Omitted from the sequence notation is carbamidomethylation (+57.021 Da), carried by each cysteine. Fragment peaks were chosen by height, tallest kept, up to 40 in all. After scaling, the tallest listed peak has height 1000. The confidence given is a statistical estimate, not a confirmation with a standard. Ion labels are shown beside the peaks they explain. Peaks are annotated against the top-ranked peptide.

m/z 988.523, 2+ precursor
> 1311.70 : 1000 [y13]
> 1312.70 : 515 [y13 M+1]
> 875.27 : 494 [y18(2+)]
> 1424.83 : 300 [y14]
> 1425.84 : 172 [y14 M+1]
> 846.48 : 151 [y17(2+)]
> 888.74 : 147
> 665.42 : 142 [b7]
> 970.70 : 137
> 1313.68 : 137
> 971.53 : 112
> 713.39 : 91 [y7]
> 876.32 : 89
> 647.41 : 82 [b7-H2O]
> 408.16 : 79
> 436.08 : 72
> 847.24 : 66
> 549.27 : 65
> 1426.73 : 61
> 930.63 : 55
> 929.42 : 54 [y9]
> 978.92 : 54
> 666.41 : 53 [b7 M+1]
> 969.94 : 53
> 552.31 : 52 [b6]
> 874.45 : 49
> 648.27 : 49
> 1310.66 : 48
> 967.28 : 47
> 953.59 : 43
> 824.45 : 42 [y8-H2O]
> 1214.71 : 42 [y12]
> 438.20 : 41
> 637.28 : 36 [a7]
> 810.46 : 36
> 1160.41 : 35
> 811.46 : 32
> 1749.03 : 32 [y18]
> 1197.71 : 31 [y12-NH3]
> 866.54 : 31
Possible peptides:
- VQGPGILPGLDSESASSSIR[+6.0201], good, 90%
PTMs: a heavy SILAC label on R20; Bonds covered: 7 of 19; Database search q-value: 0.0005; Protein's organism: Homo sapiens; Order not fixed by the main ion series: V1-Q2, P4-I6, G9-D11, S12-E13, S14-R20

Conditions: The material is from Homo sapiens. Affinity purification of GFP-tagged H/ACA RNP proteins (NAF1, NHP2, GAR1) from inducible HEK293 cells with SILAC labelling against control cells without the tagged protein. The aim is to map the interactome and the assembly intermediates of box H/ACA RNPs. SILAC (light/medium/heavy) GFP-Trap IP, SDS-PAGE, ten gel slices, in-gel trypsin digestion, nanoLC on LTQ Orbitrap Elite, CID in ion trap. Experimental condition: strain: Flp-In T-REx 293; material: cells; time: 3 h induction. Digestion: trypsin. Measurements were performed with LTQ Orbitrap Elite as the instrument. Fragment tolerance: 0.5 m/z.